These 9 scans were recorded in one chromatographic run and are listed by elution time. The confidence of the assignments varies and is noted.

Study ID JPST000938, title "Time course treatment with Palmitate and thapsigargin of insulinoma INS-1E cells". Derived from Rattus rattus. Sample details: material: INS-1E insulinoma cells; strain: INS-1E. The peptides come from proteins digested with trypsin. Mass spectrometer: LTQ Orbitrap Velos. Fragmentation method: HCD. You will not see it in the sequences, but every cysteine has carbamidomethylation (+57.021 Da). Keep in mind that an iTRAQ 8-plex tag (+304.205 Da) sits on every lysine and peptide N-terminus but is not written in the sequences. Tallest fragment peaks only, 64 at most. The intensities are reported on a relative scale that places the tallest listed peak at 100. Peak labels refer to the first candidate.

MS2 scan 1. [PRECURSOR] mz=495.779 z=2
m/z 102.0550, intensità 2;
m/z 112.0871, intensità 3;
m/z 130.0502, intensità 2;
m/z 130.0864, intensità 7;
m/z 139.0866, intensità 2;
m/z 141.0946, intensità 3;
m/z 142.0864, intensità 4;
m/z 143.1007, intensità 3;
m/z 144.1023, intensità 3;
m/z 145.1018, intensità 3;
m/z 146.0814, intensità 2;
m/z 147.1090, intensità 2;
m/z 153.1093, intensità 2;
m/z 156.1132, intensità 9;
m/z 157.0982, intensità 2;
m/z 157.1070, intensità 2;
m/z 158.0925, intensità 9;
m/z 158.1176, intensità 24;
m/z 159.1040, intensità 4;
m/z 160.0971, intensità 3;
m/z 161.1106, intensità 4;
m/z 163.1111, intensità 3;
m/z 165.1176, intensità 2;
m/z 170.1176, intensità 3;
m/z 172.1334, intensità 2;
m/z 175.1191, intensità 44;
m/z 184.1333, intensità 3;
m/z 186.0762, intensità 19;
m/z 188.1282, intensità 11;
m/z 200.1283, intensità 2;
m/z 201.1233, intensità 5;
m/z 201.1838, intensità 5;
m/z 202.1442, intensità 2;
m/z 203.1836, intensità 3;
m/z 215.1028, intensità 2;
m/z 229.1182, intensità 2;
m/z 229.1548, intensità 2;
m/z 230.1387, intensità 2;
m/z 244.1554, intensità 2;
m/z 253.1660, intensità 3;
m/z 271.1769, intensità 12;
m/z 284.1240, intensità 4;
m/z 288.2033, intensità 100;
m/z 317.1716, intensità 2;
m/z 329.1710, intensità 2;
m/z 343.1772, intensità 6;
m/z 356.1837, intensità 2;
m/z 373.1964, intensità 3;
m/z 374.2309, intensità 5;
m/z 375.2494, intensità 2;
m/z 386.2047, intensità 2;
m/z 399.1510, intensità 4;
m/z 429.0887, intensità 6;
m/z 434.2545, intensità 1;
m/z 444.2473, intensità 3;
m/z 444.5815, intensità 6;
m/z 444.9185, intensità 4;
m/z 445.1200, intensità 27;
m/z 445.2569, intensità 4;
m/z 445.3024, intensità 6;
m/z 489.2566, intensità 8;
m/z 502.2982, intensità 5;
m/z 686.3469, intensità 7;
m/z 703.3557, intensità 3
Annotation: none made
Peptide matches: unassigned

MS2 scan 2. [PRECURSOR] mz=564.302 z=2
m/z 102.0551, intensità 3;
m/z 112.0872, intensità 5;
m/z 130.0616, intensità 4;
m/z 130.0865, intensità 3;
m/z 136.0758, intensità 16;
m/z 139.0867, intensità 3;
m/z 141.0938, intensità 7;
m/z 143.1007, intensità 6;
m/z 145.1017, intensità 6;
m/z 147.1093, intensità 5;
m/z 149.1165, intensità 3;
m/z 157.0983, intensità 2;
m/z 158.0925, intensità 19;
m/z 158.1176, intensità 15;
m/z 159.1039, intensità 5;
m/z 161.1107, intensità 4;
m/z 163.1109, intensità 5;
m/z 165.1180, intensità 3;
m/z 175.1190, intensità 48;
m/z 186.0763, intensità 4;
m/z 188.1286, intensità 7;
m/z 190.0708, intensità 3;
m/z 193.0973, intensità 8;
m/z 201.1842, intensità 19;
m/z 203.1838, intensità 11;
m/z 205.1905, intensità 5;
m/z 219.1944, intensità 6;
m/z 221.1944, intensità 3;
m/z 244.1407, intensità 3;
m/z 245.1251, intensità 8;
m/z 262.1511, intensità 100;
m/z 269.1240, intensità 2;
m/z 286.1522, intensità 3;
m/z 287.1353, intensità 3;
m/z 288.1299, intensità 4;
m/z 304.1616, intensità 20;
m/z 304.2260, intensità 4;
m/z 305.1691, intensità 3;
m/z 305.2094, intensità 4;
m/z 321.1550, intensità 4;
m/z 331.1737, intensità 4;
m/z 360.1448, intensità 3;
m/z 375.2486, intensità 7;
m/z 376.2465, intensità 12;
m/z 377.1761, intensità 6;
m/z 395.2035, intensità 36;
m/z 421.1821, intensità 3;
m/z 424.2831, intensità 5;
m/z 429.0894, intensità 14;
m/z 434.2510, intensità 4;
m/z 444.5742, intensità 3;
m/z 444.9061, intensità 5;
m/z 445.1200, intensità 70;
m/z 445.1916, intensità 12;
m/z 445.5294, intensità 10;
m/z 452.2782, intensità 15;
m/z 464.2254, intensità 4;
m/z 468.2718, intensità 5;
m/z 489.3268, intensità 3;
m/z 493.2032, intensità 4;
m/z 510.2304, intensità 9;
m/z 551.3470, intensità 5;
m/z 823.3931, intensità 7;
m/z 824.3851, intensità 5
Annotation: 102.0551 = Imm-E, 112.0872 = Imm-R-NH3, 158.0925 = y1-NH3, 175.1190 = y1, 244.1407 = y2-H2O, 245.1251 = y2-NH3, 262.1511 = y2, 305.2094 = tag ion, 360.1448 = y3-NH3, 377.1761 = y3, 424.2831 = a1, 452.2782 = b1
Peptide matches:
- FAVEDSR [leaning, 80%]

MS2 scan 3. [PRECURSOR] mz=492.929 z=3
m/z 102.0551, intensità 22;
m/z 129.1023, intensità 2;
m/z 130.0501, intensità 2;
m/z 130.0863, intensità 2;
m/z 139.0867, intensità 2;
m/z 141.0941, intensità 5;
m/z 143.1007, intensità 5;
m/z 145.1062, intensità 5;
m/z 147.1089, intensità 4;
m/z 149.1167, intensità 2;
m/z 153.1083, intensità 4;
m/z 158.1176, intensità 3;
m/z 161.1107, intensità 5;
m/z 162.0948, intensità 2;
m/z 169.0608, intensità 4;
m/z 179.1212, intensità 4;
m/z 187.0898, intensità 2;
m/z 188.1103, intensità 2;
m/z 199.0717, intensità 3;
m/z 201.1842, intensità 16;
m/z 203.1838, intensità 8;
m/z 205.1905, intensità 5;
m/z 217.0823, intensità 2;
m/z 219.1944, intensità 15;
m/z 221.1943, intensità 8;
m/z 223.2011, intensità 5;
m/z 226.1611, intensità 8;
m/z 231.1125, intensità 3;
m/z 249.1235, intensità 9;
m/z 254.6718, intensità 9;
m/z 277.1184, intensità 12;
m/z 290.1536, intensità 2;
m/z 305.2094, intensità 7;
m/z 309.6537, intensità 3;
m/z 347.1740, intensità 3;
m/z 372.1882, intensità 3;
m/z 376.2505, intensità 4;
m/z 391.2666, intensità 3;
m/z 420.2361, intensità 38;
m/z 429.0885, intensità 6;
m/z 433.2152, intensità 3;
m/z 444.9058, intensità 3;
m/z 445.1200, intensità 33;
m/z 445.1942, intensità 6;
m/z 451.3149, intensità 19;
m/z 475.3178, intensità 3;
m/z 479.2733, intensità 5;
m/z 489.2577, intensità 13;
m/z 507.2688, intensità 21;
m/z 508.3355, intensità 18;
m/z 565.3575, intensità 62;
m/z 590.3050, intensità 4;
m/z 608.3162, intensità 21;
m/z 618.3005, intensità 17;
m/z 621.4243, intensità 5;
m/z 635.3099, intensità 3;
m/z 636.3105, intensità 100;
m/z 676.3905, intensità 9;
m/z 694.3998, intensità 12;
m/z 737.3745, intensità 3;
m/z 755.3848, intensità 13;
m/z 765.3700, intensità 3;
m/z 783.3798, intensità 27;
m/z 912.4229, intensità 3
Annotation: 102.0551 = Imm-E, 199.0717 = int SE-H2O, 217.0823 = int SE, 226.1611 = y1(2+), 249.1235 = int EF-CO, 254.6718 = y2(2+), 277.1184 = int EF, 305.2094 = tag ion, 420.2361 = b1, 451.3149 = y1, 479.2733 = a2, 489.2577 = b2-H2O, 507.2688 = b2, 508.3355 = y2, 565.3575 = y3, 608.3162 = a3, 618.3005 = b3-H2O, 636.3105 = b3, 676.3905 = y4-H2O, 694.3998 = y4, 755.3848 = a4, 765.3700 = b4-H2O, 783.3798 = b4, 912.4229 = b5
Peptide matches:
- DSEFEGGK [confident, 99%]
Molecular formula: C50[13C]14H101N15[15N]2O22

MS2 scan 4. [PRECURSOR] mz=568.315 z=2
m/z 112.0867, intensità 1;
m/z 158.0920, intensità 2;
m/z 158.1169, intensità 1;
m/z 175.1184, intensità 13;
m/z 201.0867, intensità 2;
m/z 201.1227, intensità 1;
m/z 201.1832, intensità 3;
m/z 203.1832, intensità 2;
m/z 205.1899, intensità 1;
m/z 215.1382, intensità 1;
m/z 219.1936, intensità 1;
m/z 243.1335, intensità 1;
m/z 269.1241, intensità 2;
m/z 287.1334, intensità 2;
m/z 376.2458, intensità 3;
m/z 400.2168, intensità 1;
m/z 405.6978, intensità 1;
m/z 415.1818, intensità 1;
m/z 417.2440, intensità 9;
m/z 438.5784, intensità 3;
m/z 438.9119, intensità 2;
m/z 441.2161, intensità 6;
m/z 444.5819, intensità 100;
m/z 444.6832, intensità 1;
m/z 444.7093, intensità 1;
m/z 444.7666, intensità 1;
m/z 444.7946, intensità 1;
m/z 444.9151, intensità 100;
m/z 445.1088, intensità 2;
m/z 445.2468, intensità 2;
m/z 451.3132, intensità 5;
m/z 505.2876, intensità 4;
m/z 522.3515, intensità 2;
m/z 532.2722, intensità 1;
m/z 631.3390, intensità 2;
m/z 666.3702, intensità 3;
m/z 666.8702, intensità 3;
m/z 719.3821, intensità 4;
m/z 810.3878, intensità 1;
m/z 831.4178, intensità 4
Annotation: 112.0867 = Imm-R-NH3, 158.0920 = y1-NH3, 175.1184 = y1, 287.1334 = y2-NH3, 376.2458 = b1, 400.2168 = y3-NH3, 417.2440 = y3, 505.2876 = b2, 532.2722 = y4, 631.3390 = y5, 719.3821 = b4
Peptide matches:
- AEVDLER [tentative, 60%]
- AEVDELR [doubtful, 25%]

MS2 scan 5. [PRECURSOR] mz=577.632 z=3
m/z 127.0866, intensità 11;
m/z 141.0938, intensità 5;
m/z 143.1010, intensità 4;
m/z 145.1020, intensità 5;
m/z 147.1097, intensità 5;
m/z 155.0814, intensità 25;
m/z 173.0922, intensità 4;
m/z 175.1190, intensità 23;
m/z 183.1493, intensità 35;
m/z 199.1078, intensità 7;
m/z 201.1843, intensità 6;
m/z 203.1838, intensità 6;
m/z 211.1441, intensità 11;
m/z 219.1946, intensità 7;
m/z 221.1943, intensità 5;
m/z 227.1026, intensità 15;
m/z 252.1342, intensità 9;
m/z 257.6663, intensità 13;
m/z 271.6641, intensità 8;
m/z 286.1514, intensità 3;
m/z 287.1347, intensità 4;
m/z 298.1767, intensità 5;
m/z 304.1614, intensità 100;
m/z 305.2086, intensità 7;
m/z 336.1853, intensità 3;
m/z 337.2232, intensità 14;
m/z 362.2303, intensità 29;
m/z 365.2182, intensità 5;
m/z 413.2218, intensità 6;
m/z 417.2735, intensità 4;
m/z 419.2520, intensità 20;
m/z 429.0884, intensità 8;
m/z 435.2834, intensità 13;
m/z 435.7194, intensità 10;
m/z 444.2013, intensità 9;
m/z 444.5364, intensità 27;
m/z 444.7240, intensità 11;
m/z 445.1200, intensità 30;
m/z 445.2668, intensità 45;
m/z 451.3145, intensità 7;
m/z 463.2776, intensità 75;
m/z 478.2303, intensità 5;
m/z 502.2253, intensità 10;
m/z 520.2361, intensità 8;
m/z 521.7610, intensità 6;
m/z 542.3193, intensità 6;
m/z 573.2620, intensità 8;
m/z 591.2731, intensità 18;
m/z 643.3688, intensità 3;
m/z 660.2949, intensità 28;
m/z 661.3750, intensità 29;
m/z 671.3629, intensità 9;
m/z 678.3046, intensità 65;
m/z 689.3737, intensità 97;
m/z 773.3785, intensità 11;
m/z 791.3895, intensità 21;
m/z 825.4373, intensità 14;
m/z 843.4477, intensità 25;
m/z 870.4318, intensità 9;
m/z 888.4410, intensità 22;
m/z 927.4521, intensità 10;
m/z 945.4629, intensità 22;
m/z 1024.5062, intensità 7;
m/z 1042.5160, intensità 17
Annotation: 127.0866 = int PG-CO, 155.0814 = int PG, 173.0922 = int AT, 175.1190 = y1, 183.1493 = int PL-CO, 199.1078 = int TP, 211.1441 = int PL, 227.1026 = int PE, 252.1342 = int PGP, 286.1514 = y2-H2O, 287.1347 = y2-NH3, 298.1767 = int PLS, 304.1614 = y2, 305.2086 = tag ion, 362.2303 = b1, 365.2182 = int PGPL, 435.2834 = a2, 435.7194 = y8-H2O(2+), 444.7240 = y8(2+), 445.2668 = b2-H2O, 463.2776 = b2, 478.2303 = int PEPGP, 502.2253 = y4-H2O, 520.2361 = y4, 521.7610 = y10(2+), 542.3193 = b3-H2O, 573.2620 = y5-H2O, 591.2731 = y5, 660.2949 = y6-H2O, 661.3750 = a4, 671.3629 = b4-H2O, 678.3046 = y6, 689.3737 = b4, 773.3785 = y7-H2O, 791.3895 = y7, 825.4373 = b6-H2O, 843.4477 = b6, 870.4318 = y8-H2O, 888.4410 = y8, 927.4521 = y9-H2O, 945.4629 = y9, 1024.5062 = y10-H2O, 1042.5160 = y10
Peptide matches:
- GTPEPGPLSATDER [confident, 99%]
Molecular formula: C66[13C]7H119N20[15N]O27

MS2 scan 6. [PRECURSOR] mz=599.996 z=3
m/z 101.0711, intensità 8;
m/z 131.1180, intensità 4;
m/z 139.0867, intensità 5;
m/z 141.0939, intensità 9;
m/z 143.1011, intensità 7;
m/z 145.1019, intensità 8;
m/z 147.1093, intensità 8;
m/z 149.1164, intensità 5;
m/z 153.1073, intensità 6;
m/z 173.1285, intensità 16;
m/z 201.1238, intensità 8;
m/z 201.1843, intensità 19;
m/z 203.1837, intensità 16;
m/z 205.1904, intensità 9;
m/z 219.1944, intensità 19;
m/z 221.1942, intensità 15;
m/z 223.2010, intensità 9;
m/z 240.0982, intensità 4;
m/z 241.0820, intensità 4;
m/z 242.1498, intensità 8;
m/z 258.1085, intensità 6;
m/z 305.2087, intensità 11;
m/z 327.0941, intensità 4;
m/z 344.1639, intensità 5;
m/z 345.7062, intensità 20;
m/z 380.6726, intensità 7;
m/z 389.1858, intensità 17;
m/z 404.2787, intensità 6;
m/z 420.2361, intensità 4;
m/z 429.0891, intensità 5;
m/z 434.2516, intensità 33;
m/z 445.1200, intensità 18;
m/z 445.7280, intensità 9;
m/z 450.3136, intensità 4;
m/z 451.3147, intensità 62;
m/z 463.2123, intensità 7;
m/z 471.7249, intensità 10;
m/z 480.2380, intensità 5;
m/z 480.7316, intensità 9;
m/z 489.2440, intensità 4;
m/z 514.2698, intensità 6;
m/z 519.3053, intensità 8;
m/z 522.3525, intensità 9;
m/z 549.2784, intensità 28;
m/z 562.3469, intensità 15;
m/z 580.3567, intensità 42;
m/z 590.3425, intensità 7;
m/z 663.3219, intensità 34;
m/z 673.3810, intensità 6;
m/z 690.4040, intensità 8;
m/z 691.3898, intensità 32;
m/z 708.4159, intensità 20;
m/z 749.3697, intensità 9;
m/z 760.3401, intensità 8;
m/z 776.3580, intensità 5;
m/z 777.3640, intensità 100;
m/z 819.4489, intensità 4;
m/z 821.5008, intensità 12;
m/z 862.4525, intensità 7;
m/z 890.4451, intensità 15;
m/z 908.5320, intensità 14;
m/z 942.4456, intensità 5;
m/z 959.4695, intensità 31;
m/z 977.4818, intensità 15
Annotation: 101.0711 = Imm-Q, 173.1285 = int LS-CO, 201.1238 = int LS, 240.0982 = int QE-H2O, 242.1498 = int LQ, 258.1085 = int QE, 305.2087 = tag ion, 345.7062 = y3-H2O(2+), 434.2516 = b1, 451.3147 = y1, 549.2784 = b2, 562.3469 = y2-H2O, 580.3567 = y2, 663.3219 = b3, 690.4040 = y3-H2O, 691.3898 = y3-NH3, 708.4159 = y3, 749.3697 = a4, 760.3401 = b4-NH3, 777.3640 = b4, 821.5008 = y4, 862.4525 = a5, 890.4451 = b5, 908.5320 = y5, 959.4695 = b6-H2O, 977.4818 = b6
Peptide matches:
- EDNNLSLQEK [confident, 99%]
Molecular formula: C62[13C]14H128N20[15N]2O27

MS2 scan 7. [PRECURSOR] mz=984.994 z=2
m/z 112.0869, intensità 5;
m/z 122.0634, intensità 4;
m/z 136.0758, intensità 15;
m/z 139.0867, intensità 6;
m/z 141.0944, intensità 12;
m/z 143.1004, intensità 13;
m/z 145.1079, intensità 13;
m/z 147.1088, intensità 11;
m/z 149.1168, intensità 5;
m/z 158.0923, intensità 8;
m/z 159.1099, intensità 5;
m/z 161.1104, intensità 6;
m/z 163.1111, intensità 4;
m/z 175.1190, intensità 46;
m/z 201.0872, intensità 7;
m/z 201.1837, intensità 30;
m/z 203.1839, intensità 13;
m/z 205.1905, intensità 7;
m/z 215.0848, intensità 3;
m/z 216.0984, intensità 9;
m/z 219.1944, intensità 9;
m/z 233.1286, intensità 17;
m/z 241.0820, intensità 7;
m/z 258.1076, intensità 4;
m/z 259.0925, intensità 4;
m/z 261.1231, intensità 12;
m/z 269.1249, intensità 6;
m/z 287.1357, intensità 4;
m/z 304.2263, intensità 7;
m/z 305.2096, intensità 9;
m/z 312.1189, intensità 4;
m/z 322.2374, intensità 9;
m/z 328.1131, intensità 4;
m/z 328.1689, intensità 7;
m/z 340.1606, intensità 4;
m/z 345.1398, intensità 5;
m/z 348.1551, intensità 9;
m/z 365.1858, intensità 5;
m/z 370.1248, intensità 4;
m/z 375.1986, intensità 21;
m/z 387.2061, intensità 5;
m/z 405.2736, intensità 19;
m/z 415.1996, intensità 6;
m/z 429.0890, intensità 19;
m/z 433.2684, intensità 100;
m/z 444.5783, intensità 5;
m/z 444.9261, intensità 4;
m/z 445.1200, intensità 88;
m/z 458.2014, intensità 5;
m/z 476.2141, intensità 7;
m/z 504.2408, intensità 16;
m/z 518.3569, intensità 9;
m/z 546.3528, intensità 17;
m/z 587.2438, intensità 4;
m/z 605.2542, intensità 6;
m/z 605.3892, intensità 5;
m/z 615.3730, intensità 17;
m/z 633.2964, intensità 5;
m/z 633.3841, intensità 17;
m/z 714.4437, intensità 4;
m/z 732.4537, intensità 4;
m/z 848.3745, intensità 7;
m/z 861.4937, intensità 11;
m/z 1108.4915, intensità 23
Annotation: 112.0869 = Imm-R-NH3, 136.0758 = Imm-Y, 158.0923 = y1-NH3, 175.1190 = y1, 201.0872 = int EA, 216.0984 = int SQ, 233.1286 = int PY-CO, 241.0820 = int EE-H2O, 258.1076 = int QE, 259.0925 = int EE, 261.1231 = int PY, 287.1357 = y2-NH3, 305.2096 = tag ion, 345.1398 = int SQE, 348.1551 = int PYS, 375.1986 = y3, 405.2736 = a1, 433.2684 = b1, 476.2141 = int PYSQ, 504.2408 = y4, 518.3569 = a2, 546.3528 = b2, 605.2542 = int PYSQE, 605.3892 = a3, 615.3730 = b3-H2O, 633.3841 = b3, 714.4437 = b4-H2O, 732.4537 = b4, 848.3745 = y7, 861.4937 = b5, 1108.4915 = y9
Peptide matches:
- QLSVEPYSQEEAER [confident, 99%]
Molecular formula: C77[13C]7H133N22[15N]O31

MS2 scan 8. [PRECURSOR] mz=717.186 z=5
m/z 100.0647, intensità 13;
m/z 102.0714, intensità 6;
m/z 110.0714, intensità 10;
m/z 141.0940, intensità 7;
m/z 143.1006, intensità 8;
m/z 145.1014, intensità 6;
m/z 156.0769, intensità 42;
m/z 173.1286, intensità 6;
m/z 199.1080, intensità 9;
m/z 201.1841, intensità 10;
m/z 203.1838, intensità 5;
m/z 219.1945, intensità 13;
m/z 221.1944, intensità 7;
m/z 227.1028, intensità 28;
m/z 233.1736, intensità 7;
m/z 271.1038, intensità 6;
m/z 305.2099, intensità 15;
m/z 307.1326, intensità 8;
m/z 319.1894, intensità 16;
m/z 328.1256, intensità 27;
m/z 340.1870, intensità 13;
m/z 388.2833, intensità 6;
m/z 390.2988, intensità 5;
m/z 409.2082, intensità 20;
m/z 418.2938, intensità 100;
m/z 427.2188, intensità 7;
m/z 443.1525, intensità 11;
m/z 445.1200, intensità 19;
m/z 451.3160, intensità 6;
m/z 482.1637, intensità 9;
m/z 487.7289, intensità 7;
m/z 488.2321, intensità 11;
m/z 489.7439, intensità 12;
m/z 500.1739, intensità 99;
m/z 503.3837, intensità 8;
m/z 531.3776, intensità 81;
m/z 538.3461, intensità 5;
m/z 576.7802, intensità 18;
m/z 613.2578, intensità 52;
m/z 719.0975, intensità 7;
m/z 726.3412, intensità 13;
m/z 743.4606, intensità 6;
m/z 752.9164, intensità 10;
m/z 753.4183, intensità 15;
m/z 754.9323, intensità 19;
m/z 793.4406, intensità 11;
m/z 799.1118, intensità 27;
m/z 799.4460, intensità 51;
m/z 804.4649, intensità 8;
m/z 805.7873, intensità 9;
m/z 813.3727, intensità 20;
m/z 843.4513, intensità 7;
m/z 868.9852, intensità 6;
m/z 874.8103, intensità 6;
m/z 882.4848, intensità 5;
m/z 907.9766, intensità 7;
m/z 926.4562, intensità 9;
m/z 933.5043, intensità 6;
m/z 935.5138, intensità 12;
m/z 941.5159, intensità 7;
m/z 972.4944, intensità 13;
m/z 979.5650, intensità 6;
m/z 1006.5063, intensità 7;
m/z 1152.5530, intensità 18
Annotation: none made
Peptide matches: none found

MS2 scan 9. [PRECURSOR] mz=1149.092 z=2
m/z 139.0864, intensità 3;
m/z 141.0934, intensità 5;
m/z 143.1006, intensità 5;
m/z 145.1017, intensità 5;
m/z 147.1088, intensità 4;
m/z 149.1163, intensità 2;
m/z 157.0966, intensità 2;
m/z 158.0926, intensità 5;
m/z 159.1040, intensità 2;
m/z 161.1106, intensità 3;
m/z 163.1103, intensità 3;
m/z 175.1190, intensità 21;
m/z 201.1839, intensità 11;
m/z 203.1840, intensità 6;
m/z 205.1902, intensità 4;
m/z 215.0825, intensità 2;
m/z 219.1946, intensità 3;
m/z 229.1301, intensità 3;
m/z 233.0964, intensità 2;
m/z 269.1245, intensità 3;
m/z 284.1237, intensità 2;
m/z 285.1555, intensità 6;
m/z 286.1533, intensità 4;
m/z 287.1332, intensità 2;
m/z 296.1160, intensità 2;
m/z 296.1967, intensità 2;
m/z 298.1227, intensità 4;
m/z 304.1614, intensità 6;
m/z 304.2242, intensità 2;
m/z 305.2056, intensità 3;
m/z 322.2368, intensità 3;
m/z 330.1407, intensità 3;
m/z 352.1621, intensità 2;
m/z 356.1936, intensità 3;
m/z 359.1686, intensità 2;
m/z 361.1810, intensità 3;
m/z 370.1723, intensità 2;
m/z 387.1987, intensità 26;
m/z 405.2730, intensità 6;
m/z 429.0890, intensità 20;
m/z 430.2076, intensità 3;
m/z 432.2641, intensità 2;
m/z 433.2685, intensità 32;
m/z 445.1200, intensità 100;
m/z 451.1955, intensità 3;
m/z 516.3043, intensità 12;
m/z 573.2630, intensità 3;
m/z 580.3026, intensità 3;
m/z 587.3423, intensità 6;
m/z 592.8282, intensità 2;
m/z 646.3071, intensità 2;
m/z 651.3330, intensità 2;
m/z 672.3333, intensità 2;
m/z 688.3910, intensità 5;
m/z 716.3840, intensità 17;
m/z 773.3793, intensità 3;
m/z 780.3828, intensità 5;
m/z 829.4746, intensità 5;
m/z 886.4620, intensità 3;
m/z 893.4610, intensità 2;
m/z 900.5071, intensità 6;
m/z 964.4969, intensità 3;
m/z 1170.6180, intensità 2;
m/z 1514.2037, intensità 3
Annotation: 158.0926 = y1-NH3, 175.1190 = y1, 285.1555 = int AVN, 286.1533 = y2-H2O, 287.1332 = y2-NH3, 304.1614 = y2, 305.2056 = tag ion, 356.1936 = int AVNA, 387.1987 = y3-CH4SO, 405.2730 = a1, 433.2685 = b1, 451.1955 = y3, 516.3043 = b2-CH4SO, 573.2630 = y5-CH4SO, 580.3026 = b2, 587.3423 = b3-CH4SO, 651.3330 = b3, 672.3333 = y6-CH4SO, 716.3840 = b4-CH4SO, 773.3793 = y7-CH4SO, 780.3828 = b4, 829.4746 = b5-CH4SO, 886.4620 = y8-CH4SO, 893.4610 = b5, 900.5071 = b6-CH4SO, 964.4969 = b6, 1170.6180 = y11-CH4SO
Peptide matches:
- QM[Oxidation]AEIAVNAVLTVADM[Oxidation]ER [confident, 99%]
Molecular formula: C89[13C]7H165N26[15N]O33S2